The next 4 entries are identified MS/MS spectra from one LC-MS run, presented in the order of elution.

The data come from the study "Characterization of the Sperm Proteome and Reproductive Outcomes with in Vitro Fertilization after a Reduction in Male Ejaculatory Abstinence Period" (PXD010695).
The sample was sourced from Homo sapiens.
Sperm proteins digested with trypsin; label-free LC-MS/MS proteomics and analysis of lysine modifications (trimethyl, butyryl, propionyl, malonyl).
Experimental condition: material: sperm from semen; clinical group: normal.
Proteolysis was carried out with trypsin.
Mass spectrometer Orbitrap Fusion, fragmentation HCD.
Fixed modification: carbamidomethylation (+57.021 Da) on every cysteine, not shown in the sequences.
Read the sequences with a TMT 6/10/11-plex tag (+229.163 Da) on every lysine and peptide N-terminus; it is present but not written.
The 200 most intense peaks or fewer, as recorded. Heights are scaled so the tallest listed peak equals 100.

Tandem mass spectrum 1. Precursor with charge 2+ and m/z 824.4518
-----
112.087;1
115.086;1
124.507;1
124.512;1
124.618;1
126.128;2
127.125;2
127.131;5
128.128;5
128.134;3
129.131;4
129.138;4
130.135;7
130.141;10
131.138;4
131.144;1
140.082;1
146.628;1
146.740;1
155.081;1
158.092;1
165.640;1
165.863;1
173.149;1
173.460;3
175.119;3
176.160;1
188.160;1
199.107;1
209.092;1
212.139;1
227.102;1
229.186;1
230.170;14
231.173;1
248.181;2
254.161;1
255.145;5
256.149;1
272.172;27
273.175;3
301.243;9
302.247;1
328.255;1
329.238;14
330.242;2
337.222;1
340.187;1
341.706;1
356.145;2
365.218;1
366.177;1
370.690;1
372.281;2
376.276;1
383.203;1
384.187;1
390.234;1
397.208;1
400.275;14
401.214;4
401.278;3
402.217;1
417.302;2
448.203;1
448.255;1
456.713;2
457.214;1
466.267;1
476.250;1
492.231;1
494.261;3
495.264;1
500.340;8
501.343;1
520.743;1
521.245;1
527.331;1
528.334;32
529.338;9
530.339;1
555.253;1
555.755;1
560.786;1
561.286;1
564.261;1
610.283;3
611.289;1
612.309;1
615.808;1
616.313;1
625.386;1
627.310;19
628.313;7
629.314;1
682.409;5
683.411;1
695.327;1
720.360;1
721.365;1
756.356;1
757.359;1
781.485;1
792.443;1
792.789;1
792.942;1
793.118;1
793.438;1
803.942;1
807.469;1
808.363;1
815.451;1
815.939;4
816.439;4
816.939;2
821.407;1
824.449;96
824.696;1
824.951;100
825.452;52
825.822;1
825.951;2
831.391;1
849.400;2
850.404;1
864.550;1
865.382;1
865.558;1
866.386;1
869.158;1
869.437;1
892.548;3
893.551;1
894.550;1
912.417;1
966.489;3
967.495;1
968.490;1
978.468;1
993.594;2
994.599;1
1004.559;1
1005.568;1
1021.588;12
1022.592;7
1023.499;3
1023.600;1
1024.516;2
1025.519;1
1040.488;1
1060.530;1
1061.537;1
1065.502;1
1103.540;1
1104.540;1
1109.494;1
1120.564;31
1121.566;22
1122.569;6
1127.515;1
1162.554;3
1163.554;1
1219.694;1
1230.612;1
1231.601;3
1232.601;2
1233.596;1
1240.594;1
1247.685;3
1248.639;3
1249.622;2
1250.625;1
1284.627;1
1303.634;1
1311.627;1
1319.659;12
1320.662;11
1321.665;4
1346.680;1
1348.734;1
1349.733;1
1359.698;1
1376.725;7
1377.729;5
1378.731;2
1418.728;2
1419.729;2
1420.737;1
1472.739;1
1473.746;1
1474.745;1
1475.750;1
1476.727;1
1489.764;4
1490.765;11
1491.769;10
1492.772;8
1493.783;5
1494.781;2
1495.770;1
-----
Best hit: VAQPGPLEPEEPR
P(correct): 0.99
Lower-ranked matches: none found
Elemental formula: C70[13C]4H119N18[15N]O23 | Monoisotopic mass: 1646.8831 Da | Mass error: +3.6 ppm | Protein: DDRGK domain-containing protein 1 (DDRGK1, Q96HY6) | Position in protein: 47-59 | Organism: Homo sapiens | Measured neutral mass: 1646.889 Da | Order not fixed by the main ion series: P9-E10
Peak labels: 175.119 y1, 272.172 y2, 401.214 y3, 627.310 y5, 756.356 y6, 869.437 y7, 966.489 y8, 1120.564 y10, 560.786 y10^2, 1319.659 y12, 329.238 b1, 400.275 b2, 528.334 b3, 625.386 b4, 682.409 b5, 892.548 b7, 1021.588 b8, 1247.685 b10, 1376.725 b11, 158.092 y1-NH3, 254.161 y2-H2O, 255.145 y2-NH3, 383.203 y3-H2O, 384.187 y3-NH3, 610.283 y5-NH3, 1103.540 y10-NH3, 1230.612 y11-H2O, 1231.601 y11-NH3, 615.808 y11-H2O^2, 1004.559 b8-NH3, 1359.698 b11-NH3, 301.243 a1, 372.281 a2, 500.340 a3, 864.550 a7, 993.594 a8, 1219.694 a10, 1348.734 a11, 815.451 prec-H2O^2, 815.939 prec-NH3^2, 824.449 prec^2, 155.081 int. PG, 199.107 int. EP-CO, 209.092 int. EP-H2O, 227.102 int. EP, 340.187 int. PLE, 356.145 int. EPE, 365.218 int. PGPL, 397.208 int. GPLE, 494.261 int. PGPLE, 695.327 int. PLEPEE, 112.087 imm. R-NH3, 230.170 intact tag, 126.128 reporter, 127.125 reporter, 127.131 reporter, 128.128 reporter, 128.134 reporter, 129.131 reporter, 129.138 reporter, 130.135 reporter, 130.141 reporter, 131.138 reporter, 131.144 reporter, 231.173 intact tag+i, 256.149 y2-NH3+i, 273.175 y2+i, 302.247 a1+i, 330.242 b1+i, 401.278 b2+i, 402.217 y3+i, 495.264 int. PGPLE+i, 501.343 a3+i, 529.338 b3+i, 530.339 b3+2i, 561.286 y10^2+i, 611.289 y5-NH3+i, 616.313 y11-H2O^2+i, 628.313 y5+i, 629.314 y5+2i, 683.411 b5+i, 757.359 y6+i, 816.439 prec-NH3^2+i, 816.939 prec-NH3^2+2i, 824.951 prec^2+i, 825.452 prec^2+2i, 825.951 prec^2+3i, 865.558 a7+i, 893.551 b7+i, 894.550 b7+2i, 967.495 y8+i, 994.599 a8+i, 1005.568 b8-NH3+i, 1022.592 b8+i, 1023.600 b8+2i, 1104.540 y10-NH3+i, 1121.566 y10+i, 1122.569 y10+2i, 1232.601 y11-NH3+i, 1233.596 y11-NH3+2i, 1320.662 y12+i, 1321.665 y12+2i, 1349.733 a11+i, 1377.729 b11+i, 1378.731 b11+2i

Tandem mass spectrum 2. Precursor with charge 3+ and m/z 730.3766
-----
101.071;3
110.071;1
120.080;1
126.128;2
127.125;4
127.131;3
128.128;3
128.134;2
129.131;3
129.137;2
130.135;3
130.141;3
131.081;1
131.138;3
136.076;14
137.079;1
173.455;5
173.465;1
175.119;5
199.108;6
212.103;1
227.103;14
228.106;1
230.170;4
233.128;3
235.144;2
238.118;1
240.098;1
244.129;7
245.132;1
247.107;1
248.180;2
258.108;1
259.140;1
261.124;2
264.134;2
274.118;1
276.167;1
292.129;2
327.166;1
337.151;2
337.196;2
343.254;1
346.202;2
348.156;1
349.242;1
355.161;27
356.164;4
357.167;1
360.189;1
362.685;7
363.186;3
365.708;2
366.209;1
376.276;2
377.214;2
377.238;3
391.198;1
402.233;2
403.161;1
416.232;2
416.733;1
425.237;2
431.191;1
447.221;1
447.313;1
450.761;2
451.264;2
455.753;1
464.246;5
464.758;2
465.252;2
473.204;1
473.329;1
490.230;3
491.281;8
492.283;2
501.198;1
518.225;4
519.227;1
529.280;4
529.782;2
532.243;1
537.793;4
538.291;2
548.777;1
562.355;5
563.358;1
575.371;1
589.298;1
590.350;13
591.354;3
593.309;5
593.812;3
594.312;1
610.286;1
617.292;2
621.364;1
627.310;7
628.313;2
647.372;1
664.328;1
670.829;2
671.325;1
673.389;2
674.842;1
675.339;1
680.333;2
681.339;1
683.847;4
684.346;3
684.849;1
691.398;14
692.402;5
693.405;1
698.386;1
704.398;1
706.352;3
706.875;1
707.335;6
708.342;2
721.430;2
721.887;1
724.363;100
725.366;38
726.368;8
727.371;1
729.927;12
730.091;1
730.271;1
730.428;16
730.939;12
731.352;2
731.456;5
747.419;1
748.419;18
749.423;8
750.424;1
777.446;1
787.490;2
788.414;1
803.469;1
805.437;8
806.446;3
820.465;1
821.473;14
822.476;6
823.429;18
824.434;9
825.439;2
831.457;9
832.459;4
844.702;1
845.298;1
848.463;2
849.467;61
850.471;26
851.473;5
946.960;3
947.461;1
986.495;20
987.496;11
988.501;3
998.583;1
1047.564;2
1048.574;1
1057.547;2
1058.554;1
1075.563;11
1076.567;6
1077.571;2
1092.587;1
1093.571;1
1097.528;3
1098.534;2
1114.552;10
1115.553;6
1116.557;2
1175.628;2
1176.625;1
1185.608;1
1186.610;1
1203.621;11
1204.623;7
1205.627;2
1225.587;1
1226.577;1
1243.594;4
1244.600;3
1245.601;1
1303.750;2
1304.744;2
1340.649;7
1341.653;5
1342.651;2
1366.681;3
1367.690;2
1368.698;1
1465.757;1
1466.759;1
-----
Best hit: FNVTGTPEQYVPYSTTR
P(correct): 0.99
Lower-ranked matches: none found
Elemental formula: C96[13C]4H150N23[15N]O31 | Monoisotopic mass: 2188.1003 Da | Mass error: +3.5 ppm | Protein: NADH dehydrogenase [ubiquinone] 1 alpha subcomplex subunit 12 (NDUFA12, Q9UI09) | Position in protein: 115-131 | Organism: Homo sapiens | Measured neutral mass: 2188.108 Da | Order not fixed by the main ion series: none
Peak labels: 175.119 y1, 276.167 y2, 377.214 y3, 464.246 y4, 627.310 y5, 724.363 y6, 362.685 y6^2, 823.429 y7, 986.495 y8, 1114.552 y9, 1243.594 y10, 1340.649 y11, 670.829 y11^2, 377.238 b1, 491.281 b2, 590.350 b3, 691.398 b4, 748.419 b5, 849.467 b6, 1075.563 b8, 1203.621 b9, 1366.681 b10, 1465.757 b11, 259.140 y2-NH3, 360.189 y3-NH3, 447.221 y4-NH3, 610.286 y5-NH3, 706.352 y6-H2O, 707.335 y6-NH3, 1097.528 y9-NH3, 548.777 y9-H2O^2, 1225.587 y10-H2O, 673.389 b4-H2O, 831.457 b6-H2O, 1057.547 b8-H2O, 1185.608 b9-H2O, 349.242 a1, 562.355 a3, 821.473 a6, 1047.564 a8, 1175.628 a9, 199.108 int. TP, 227.103 int. PE, 233.128 int. PY-CO, 240.098 int. EQ-H2O, 258.108 int. EQ, 261.124 int. PY, 264.134 int. QY-CO, 292.129 int. QY, 337.151 int. PEQ-H2O, 348.156 int. PYS, 355.161 int. PEQ, 391.198 int. QYV, 518.225 int. PEQY, 617.292 int. PEQYV, 101.071 imm. Q, 120.080 imm. F, 136.076 imm. Y, 230.170 intact tag, 126.128 reporter, 127.125 reporter, 127.131 reporter, 128.128 reporter, 128.134 reporter, 129.131 reporter, 129.137 reporter, 130.135 reporter, 130.141 reporter, 131.138 reporter, 137.079 imm. Y+i, 228.106 int. PE+i, 356.164 int. PEQ+i, 357.167 int. PEQ+2i, 363.186 y6^2+i, 465.252 y4+i, 492.283 b2+i, 519.227 int. PEQY+i, 563.358 a3+i, 591.354 b3+i, 628.313 y5+i, 692.402 b4+i, 693.405 b4+2i, 708.342 y6-NH3+i, 725.366 y6+i, 726.368 y6+2i, 727.371 y6+3i, 749.423 b5+i, 750.424 b5+2i, 822.476 a6+i, 824.434 y7+i, 825.439 y7+2i, 832.459 b6-H2O+i, 850.471 b6+i, 851.473 b6+2i, 987.496 y8+i, 988.501 y8+2i, 1048.574 a8+i, 1058.554 b8-H2O+i, 1076.567 b8+i, 1077.571 b8+2i, 1098.534 y9-NH3+i, 1115.553 y9+i, 1116.557 y9+2i, 1176.625 a9+i, 1186.610 b9-H2O+i, 1204.623 b9+i, 1205.627 b9+2i, 1244.600 y10+i, 1245.601 y10+2i, 1341.653 y11+i, 1342.651 y11+2i, 1367.690 b10+i, 1368.698 b10+2i, 1466.759 b11+i

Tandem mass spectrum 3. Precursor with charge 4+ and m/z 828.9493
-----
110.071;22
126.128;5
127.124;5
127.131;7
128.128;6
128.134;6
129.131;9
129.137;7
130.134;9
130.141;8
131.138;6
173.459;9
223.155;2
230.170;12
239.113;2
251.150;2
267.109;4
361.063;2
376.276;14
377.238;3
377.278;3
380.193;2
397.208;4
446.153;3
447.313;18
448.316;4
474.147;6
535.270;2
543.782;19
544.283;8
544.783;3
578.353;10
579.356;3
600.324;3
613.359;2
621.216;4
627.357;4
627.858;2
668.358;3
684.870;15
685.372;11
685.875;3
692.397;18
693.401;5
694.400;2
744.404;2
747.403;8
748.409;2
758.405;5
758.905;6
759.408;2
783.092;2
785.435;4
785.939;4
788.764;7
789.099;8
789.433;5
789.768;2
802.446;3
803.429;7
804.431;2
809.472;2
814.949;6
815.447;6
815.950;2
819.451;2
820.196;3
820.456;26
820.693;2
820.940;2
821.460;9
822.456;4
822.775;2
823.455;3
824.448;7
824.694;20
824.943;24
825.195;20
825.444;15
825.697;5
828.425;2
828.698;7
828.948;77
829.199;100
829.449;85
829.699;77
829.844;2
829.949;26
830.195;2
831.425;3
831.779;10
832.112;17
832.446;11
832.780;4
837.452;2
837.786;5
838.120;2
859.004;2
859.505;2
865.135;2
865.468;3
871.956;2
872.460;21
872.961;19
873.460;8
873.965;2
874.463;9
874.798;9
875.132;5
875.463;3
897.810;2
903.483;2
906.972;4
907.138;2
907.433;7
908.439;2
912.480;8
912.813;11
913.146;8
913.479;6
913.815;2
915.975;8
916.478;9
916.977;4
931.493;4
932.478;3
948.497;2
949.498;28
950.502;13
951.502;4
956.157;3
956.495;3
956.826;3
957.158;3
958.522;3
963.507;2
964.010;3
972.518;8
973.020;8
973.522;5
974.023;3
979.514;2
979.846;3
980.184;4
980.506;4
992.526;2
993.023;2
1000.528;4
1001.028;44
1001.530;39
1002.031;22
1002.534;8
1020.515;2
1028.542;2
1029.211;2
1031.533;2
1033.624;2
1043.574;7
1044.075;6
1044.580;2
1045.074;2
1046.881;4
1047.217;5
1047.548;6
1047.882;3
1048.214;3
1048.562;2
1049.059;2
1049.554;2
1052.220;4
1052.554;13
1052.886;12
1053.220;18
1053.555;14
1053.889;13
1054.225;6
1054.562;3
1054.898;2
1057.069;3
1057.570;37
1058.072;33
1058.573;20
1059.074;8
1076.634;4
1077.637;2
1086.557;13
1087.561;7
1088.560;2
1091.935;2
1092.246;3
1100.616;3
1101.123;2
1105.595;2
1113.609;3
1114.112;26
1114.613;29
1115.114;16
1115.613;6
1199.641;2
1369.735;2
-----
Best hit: FYQNNKDFIDSLGLLHEQNMAK
P(correct): 0.99
Lower-ranked matches: none found
Elemental formula: C141[13C]12H237N34[15N]3O42S | Monoisotopic mass: 3311.7581 Da | Mass error: +3.0 ppm | Protein: Eukaryotic translation initiation factor 3 subunit M (EIF3M, Q7L2H7) | Position in protein: 255-276 | Organism: Homo sapiens | Measured neutral mass: 3311.768 Da | Order not fixed by the main ion series: Y2-Q3, N4-K6
Peak labels: 376.276 y1, 447.313 y2, 578.353 y3, 692.397 y4, 820.456 y5, 949.498 y6, 1086.557 y7, 543.782 y7^2, 1199.641 y8, 600.324 y8^2, 1369.735 y10, 785.435 y12^2, 979.514 y21^3, 377.238 b1, 668.358 b3, 627.357 b6^2, 684.870 b7^2, 758.405 b8^2, 814.949 b9^2, 872.460 b10^2, 915.975 b11^2, 972.518 b12^2, 1001.028 b13^2, 1057.570 b14^2, 1114.112 b15^2, 788.764 b16^3, 831.779 b17^3, 874.463 b18^3, 912.480 b19^3, 956.157 b20^3, 803.429 y5-NH3, 931.493 y6-H2O, 932.478 y6-NH3, 535.270 y7-NH3^2, 906.972 b11-H2O^2, 963.507 b12-H2O^2, 1105.595 b15-NH3^2, 824.448 prec-H2O^4, 824.694 prec-NH3^4, 828.948 prec^4, 223.155 int. LH-CO, 239.113 int. HE-CO, 251.150 int. LH, 267.109 int. HE, 380.193 int. LHE, 110.071 imm. H, 230.170 intact tag, 126.128 reporter, 127.124 reporter, 127.131 reporter, 128.128 reporter, 128.134 reporter, 129.131 reporter, 129.137 reporter, 130.134 reporter, 130.141 reporter, 131.138 reporter, 377.278 y1+i, 448.316 y2+i, 544.283 y7^2+i, 544.783 y7^2+2i, 579.356 y3+i, 627.858 b6^2+i, 685.372 b7^2+i, 685.875 b7^2+2i, 693.401 y4+i, 694.400 y4+2i, 758.905 b8^2+i, 759.408 b8^2+2i, 785.939 y12^2+i, 789.099 b16^3+i, 789.433 b16^3+2i, 789.768 b16^3+3i, 804.431 y5-NH3+i, 815.447 b9^2+i, 815.950 b9^2+2i, 821.460 y5+i, 822.456 y5+2i, 823.455 y5+3i, 824.943 prec-NH3^4+i, 825.195 prec-NH3^4+2i, 825.444 prec-NH3^4+3i, 829.199 prec^4+i, 829.449 prec^4+2i, 829.699 prec^4+3i, 832.112 b17^3+i, 832.446 b17^3+2i, 832.780 b17^3+3i, 872.961 b10^2+i, 873.460 b10^2+2i, 873.965 b10^2+3i, 874.798 b18^3+i, 875.132 b18^3+2i, 875.463 b18^3+3i, 912.813 b19^3+i, 913.146 b19^3+2i, 913.479 b19^3+3i, 916.478 b11^2+i, 916.977 b11^2+2i, 950.502 y6+i, 951.502 y6+2i, 956.495 b20^3+i, 956.826 b20^3+2i, 957.158 b20^3+3i, 964.010 b12-H2O^2+i, 973.020 b12^2+i, 973.522 b12^2+2i, 974.023 b12^2+3i, 979.846 y21^3+i, 980.184 y21^3+2i, 1001.530 b13^2+i, 1002.031 b13^2+2i, 1002.534 b13^2+3i, 1058.072 b14^2+i, 1058.573 b14^2+2i, 1059.074 b14^2+3i, 1087.561 y7+i, 1088.560 y7+2i, 1114.613 b15^2+i, 1115.114 b15^2+2i, 1115.613 b15^2+3i

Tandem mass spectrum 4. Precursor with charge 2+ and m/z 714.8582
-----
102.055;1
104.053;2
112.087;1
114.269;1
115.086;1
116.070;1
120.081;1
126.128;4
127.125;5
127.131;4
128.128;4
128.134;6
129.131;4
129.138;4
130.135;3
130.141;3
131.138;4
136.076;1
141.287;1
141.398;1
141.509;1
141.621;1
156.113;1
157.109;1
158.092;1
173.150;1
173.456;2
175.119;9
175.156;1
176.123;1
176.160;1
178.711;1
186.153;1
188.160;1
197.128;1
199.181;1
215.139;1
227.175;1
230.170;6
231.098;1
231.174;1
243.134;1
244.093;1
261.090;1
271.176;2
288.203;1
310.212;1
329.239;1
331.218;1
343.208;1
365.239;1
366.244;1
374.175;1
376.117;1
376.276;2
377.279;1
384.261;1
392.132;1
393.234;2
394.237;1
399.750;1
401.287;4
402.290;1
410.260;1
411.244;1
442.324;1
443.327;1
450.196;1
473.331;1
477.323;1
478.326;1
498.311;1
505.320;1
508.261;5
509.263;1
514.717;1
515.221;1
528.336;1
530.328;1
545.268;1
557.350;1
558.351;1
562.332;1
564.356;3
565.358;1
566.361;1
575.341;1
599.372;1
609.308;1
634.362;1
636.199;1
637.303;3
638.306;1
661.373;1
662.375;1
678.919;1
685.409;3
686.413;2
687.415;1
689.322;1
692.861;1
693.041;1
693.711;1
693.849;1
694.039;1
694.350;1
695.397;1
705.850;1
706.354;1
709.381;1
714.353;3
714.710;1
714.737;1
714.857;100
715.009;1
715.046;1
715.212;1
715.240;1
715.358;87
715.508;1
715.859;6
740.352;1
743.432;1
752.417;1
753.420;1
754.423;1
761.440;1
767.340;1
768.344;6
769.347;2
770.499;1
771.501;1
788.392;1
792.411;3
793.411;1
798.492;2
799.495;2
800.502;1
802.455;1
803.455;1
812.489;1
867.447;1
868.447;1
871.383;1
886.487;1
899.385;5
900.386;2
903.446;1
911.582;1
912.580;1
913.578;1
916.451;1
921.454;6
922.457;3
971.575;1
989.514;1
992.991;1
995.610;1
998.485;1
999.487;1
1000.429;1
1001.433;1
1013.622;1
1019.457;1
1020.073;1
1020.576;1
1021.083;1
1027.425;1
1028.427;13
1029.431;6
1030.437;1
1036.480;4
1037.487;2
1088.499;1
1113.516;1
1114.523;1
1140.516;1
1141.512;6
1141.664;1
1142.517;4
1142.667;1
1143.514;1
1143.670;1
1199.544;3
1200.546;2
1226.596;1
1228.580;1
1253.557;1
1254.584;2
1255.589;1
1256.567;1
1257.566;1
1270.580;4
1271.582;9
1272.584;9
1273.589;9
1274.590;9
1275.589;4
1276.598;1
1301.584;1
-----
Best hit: YDEMMELLR
P(correct): 0.99
Lower-ranked matches: none found
Elemental formula: C59[13C]4H102N13[15N]O19S2 | Monoisotopic mass: 1427.6992 Da | Mass error: +1.9 ppm | Protein: Dynein axonemal heavy chain 17 (DNAH17, Q9UFH2) | Position in protein: 626-634 | Organism: Homo sapiens | Measured neutral mass: 1427.702 Da | Order not fixed by the main ion series: none
Peak labels: 175.119 y1, 288.203 y2, 401.287 y3, 530.328 y4, 661.373 y5, 792.411 y6, 921.454 y7, 1036.480 y8, 393.234 b1, 508.261 b2, 637.303 b3, 768.344 b4, 899.385 b5, 1028.427 b6, 1141.512 b7, 1254.584 b8, 157.109 y1-H2O, 158.092 y1-NH3, 271.176 y2-NH3, 384.261 y3-NH3, 903.446 y7-H2O, 1019.457 y8-NH3, 365.239 a1, 609.308 a3, 740.352 a4, 1000.429 a6, 1113.516 a7, 1226.596 a8, 705.850 prec-H2O^2, 714.857 prec^2, 199.181 int. LL-CO, 215.139 int. EL-CO, 227.175 int. LL, 243.134 int. EL, 261.090 int. EM, 374.175 int. MEL, 376.117 int. DEM, 392.132 int. EMM, 102.055 imm. E, 104.053 imm. M, 112.087 imm. R-NH3, 136.076 imm. Y, 230.170 intact tag, 126.128 reporter, 127.125 reporter, 127.131 reporter, 128.128 reporter, 128.134 reporter, 129.131 reporter, 129.138 reporter, 130.135 reporter, 130.141 reporter, 131.138 reporter, 176.123 y1+i, 231.174 intact tag+i, 366.244 a1+i, 394.237 b1+i, 402.290 y3+i, 509.263 b2+i, 638.306 b3+i, 662.375 y5+i, 706.354 prec-H2O^2+i, 769.347 b4+i, 793.411 y6+i, 900.386 b5+i, 922.457 y7+i, 1001.433 a6+i, 1029.431 b6+i, 1030.437 b6+2i, 1037.487 y8+i, 1114.523 a7+i, 1142.517 b7+i, 1143.514 b7+2i, 1255.589 b8+i